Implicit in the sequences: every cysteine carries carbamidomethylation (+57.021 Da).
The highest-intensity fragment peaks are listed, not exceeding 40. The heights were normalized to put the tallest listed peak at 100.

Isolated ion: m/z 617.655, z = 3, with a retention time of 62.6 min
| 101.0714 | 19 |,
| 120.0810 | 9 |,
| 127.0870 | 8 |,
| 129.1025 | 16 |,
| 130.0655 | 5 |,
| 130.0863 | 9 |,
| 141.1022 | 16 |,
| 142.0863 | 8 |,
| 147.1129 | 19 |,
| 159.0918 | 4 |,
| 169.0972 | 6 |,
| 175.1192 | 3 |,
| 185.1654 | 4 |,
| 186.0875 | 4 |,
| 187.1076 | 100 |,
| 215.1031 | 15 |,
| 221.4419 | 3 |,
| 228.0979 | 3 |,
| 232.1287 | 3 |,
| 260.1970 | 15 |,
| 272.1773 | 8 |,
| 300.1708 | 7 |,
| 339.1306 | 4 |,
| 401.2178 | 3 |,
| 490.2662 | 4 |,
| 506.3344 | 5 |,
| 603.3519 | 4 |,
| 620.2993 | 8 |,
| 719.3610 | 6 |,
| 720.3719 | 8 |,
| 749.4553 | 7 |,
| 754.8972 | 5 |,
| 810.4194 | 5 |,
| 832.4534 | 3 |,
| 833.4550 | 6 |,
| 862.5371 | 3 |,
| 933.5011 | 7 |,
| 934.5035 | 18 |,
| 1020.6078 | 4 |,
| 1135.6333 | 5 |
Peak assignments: y1 +K at 147.11 | y2 +L at 260.20 | y4 +FV at 506.33 | y6 +KD at 749.46 | y7 +I at 862.54 | y9 +SA at 1020.61 | y10 +D at 1135.63 | y14²⁺ at 754.90 | b2 +DV at 215.10 | y1-H2O at 129.10 | y1-NH3 at 130.09 | y5-H2O at 603.35 | y15-NH3²⁺ at 810.42 | a2 at 187.11 | internal QG at 186.09 | internal KDFV at 490.27 | immonium Q at 101.07 | immonium F at 120.08
Match: DVQGSTQDSAIKDFVLK
Estimated confidence: 99%
Modifications: none; Calculated mass: 1849.9422 Da; Intensity explained: 64%; Bonds covered: 9 of 16; Protein: Protein disulfide-isomerase A4 (PDIA4, P13667); Taxon: Homo sapiens; Observed mass: 1849.943 Da; Order taken from the database: D1-V2, G4-Q7, S9-A10, K12-D13, F14-V15

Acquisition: Origin (species): Homo sapiens. Sample conditions: material: colon tissue; method: LC-MS/MS, Q Exactive HF. Fragmentation mode: HCD.